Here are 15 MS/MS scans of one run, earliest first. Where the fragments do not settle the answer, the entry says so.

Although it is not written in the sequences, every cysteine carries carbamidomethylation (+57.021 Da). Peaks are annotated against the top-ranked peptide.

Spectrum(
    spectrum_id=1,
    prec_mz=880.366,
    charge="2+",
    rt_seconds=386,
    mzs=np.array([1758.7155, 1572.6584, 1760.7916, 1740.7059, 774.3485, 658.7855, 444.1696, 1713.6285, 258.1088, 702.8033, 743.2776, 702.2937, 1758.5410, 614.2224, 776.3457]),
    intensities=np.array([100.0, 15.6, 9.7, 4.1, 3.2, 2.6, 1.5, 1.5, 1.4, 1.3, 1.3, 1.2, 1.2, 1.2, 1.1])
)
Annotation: nothing assigned
Best candidate: not identified

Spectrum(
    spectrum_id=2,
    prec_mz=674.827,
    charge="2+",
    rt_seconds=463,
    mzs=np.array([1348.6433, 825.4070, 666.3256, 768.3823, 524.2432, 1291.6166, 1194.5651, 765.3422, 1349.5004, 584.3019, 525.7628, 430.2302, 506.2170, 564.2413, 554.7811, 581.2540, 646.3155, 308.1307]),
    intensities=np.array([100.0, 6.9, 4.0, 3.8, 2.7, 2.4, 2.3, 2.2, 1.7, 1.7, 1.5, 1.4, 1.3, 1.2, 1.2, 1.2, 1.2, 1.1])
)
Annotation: nothing assigned
Best candidate: not identified

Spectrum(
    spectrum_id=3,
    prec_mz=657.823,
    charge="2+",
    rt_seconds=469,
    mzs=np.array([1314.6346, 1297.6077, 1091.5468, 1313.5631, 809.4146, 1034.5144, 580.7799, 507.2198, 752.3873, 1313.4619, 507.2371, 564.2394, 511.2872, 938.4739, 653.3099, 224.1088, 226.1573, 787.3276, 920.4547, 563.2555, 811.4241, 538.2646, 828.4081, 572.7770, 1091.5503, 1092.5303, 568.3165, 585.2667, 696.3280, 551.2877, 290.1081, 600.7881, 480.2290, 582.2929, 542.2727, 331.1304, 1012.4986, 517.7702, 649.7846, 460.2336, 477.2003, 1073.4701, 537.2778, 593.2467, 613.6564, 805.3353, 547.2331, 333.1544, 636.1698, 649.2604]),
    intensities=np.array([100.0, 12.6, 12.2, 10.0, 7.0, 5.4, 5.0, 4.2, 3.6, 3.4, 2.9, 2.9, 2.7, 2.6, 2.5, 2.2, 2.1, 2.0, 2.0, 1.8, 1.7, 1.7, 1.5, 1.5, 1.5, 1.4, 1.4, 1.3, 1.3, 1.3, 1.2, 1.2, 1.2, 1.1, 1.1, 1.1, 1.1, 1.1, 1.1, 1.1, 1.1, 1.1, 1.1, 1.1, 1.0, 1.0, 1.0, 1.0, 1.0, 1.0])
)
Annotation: nothing assigned
Best candidate: unidentified

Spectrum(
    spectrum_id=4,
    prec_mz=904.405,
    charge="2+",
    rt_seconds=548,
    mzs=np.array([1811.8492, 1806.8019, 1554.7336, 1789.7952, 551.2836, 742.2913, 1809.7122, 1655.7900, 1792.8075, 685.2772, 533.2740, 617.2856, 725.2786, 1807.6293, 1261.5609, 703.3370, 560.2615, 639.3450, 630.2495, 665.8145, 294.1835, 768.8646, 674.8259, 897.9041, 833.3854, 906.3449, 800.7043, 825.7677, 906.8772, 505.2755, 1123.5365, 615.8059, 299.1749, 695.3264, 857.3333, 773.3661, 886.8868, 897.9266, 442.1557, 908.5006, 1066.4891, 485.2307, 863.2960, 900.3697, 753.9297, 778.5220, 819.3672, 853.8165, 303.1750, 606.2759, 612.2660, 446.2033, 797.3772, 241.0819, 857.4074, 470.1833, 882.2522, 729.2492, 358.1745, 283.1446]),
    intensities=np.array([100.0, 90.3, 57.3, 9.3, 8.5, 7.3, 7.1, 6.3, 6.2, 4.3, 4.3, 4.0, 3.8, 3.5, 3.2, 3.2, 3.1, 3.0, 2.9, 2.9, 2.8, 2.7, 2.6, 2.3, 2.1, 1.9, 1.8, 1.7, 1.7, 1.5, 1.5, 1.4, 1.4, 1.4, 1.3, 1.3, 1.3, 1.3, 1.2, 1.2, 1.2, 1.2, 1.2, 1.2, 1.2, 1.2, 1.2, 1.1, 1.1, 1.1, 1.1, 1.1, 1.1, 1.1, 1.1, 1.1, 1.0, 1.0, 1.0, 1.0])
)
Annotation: nothing assigned
Best candidate: unassigned

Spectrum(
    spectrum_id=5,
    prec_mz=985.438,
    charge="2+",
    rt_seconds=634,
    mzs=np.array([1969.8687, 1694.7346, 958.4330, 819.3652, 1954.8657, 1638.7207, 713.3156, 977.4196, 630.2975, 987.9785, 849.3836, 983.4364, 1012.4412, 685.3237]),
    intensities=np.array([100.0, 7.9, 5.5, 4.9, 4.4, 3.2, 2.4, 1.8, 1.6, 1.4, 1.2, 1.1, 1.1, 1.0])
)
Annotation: nothing assigned
Best candidate: unassigned

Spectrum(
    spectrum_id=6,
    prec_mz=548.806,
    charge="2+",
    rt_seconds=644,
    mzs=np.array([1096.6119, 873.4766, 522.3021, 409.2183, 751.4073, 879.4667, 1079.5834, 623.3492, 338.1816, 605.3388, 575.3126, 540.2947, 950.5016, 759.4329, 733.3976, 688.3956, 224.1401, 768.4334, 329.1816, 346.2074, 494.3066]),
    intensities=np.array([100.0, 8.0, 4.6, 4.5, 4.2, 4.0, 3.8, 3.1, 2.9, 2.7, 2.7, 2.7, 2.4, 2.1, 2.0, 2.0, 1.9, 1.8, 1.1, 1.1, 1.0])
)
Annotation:
* 575.3126 = y5
* 688.3956 = y6
* 759.4329 = y7
* 338.1816 = b3
* 409.2183 = b4
* 522.3021 = b5
* 494.3066 = a5
* 540.2947 = precursor-NH3^2+
* 1096.6119 = precursor
Best candidate: LHSALSLAER - moderate

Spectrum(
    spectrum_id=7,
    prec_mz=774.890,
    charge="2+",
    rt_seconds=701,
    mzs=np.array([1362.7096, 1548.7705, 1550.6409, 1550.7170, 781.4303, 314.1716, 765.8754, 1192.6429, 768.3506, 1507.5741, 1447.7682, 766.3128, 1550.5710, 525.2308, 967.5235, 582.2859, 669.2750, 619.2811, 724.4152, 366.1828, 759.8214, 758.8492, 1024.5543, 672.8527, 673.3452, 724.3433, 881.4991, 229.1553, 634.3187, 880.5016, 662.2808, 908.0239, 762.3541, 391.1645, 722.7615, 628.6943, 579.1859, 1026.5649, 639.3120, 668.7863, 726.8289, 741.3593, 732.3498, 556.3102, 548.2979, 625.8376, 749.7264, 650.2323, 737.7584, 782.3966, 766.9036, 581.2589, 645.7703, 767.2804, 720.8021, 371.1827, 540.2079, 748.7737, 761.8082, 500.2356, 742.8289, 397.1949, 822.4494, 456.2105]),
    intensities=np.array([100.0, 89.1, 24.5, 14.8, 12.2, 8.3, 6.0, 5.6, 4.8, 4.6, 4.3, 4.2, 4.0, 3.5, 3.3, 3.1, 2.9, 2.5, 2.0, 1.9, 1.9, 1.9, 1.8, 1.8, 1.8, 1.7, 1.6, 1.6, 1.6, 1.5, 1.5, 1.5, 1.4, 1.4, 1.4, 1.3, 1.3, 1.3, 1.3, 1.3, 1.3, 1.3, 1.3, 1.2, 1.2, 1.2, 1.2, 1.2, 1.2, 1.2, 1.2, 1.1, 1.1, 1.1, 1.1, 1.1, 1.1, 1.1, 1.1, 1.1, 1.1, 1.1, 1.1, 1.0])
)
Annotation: nothing assigned
Best candidate: unidentified

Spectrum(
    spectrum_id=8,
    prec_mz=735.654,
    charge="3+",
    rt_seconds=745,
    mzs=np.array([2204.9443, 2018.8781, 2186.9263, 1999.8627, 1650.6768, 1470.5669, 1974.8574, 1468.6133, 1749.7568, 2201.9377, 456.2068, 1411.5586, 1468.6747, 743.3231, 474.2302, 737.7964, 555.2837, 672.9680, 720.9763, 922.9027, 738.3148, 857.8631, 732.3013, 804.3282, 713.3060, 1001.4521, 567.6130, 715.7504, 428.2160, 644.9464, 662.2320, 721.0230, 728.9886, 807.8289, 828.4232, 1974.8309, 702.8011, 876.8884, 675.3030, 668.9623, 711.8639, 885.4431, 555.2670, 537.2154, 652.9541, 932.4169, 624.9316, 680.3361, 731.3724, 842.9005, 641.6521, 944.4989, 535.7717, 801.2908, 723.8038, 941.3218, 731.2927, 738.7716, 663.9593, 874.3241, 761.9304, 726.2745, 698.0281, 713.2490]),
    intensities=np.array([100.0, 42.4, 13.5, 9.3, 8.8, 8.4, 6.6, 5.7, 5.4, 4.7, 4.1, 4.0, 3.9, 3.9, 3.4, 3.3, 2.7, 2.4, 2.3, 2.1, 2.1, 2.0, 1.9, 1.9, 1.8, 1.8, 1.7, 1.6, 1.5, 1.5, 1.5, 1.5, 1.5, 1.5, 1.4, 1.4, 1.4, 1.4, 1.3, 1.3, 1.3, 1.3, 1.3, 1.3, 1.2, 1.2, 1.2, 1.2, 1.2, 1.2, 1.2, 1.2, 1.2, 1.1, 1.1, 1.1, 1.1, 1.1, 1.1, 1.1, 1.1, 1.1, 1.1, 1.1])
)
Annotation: nothing assigned
Best candidate: unidentified

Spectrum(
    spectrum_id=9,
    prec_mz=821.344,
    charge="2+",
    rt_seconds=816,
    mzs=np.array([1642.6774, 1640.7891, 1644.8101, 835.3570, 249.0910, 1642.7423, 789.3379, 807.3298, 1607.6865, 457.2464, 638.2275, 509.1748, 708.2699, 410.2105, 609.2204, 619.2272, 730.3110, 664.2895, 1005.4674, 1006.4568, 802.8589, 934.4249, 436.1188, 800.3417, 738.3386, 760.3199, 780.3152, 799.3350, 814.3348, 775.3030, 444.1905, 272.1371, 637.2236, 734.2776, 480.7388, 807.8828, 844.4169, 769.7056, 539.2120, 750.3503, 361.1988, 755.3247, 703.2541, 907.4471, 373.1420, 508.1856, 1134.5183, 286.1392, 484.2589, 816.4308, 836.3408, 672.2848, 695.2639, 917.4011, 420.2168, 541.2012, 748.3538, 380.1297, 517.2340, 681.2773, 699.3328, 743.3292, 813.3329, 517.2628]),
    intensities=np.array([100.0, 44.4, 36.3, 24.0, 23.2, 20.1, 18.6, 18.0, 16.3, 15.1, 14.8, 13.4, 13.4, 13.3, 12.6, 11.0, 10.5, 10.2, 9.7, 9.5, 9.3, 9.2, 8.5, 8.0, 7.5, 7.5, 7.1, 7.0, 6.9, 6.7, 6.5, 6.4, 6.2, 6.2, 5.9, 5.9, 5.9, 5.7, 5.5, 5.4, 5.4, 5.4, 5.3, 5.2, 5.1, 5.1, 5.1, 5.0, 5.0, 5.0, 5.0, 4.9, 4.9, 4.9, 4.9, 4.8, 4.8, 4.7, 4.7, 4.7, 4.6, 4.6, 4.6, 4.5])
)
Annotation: nothing assigned
Best candidate: no reliable match

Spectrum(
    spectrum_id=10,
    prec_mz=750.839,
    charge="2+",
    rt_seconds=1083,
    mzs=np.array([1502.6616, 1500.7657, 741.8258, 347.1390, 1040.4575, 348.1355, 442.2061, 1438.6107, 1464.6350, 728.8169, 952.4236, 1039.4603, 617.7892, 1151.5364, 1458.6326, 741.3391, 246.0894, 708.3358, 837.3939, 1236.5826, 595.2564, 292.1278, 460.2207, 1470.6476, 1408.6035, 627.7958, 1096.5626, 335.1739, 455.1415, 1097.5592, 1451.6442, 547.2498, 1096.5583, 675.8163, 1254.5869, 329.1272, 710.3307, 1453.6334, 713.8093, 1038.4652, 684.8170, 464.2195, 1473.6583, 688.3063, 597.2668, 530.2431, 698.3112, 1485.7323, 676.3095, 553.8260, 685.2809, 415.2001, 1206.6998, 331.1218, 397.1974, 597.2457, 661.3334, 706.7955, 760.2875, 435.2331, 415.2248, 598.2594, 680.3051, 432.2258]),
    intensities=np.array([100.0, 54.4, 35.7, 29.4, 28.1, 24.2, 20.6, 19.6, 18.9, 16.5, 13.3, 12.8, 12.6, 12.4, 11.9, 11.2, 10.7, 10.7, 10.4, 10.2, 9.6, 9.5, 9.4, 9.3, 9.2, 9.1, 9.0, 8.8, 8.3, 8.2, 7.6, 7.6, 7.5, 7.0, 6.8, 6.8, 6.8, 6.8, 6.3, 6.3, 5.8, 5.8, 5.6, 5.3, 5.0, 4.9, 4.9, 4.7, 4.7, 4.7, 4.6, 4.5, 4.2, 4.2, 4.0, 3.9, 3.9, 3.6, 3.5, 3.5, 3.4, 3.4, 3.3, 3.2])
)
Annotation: nothing assigned
Best candidate: unidentified

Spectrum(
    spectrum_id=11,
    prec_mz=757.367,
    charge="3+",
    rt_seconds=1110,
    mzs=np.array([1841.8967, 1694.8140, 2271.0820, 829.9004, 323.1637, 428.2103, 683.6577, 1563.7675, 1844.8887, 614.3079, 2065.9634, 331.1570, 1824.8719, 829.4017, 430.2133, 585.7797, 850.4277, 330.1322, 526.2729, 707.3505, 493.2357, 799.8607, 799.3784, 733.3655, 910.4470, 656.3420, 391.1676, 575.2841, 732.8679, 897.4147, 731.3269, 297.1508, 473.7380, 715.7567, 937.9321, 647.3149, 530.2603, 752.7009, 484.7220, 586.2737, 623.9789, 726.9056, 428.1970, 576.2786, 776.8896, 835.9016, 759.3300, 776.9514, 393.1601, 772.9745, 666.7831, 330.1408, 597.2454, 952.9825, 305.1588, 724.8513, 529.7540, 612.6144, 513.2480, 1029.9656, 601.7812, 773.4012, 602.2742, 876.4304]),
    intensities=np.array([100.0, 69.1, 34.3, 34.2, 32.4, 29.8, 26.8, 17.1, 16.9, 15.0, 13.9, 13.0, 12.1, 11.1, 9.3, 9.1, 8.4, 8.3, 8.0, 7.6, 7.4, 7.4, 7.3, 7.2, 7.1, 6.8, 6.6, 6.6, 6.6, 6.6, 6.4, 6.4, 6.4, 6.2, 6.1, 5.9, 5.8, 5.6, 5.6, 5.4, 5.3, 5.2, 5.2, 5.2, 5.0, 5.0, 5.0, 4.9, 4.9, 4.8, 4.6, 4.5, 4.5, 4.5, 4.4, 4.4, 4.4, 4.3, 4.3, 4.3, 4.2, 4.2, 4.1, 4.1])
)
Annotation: nothing assigned
Best candidate: unknown

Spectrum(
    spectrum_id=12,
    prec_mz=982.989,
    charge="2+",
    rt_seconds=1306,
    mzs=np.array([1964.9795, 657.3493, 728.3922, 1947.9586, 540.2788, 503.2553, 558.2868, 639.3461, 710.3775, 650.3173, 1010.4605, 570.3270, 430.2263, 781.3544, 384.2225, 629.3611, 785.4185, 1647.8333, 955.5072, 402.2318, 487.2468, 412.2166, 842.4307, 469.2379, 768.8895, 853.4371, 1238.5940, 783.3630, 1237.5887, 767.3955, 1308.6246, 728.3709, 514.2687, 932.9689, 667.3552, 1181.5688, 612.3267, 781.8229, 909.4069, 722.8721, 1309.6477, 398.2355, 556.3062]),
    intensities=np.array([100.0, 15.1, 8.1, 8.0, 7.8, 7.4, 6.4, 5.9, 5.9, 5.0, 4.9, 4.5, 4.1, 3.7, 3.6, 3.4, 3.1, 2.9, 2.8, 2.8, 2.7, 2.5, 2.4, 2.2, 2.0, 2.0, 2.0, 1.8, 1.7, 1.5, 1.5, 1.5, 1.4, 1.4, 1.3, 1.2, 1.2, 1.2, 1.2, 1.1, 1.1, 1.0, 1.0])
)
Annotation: nothing assigned
Best candidate: unassigned

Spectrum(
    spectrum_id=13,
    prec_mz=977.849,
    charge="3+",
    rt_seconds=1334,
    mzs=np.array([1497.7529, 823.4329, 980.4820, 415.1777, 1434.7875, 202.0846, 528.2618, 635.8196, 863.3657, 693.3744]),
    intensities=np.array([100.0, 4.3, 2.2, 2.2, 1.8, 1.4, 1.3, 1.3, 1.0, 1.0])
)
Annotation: nothing assigned
Best candidate: unknown

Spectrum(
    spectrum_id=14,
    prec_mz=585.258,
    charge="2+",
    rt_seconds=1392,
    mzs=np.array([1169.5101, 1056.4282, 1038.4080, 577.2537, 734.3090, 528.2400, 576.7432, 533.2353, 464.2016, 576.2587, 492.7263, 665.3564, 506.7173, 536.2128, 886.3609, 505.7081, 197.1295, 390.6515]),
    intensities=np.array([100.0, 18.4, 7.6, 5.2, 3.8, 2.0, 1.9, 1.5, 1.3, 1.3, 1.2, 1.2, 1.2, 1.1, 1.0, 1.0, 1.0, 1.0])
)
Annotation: nothing assigned
Best candidate: unassigned

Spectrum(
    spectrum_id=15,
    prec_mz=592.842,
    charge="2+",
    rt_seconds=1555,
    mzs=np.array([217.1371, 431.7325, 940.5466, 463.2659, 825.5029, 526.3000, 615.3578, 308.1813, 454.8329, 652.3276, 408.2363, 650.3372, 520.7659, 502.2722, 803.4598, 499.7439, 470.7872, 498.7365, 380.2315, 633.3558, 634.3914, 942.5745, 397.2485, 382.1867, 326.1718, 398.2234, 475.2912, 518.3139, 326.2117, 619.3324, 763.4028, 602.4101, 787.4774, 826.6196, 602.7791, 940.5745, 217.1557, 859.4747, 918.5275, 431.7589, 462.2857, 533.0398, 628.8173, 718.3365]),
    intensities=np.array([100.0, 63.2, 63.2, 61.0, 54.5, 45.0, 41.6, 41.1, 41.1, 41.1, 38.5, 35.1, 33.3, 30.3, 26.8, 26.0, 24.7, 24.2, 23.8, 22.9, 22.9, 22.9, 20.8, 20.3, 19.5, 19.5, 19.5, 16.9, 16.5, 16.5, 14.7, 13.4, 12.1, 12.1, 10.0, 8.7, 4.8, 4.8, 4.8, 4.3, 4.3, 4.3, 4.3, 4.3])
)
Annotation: nothing assigned
Best candidate: not identified

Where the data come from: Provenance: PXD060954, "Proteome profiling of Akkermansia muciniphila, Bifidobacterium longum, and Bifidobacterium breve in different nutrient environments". Sample: Akkermansia muciniphila ATCC BAA-835. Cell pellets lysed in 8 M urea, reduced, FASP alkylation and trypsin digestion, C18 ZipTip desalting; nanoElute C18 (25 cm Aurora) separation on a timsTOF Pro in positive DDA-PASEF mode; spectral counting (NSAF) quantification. Recorded for this sample: strain: ATCC BAA-835; treatment: monoculture; medium: BHI base medium; material: cell pellet; time: 24 h. The proteins had been digested by trypsin. Instrument = timsTOF Pro.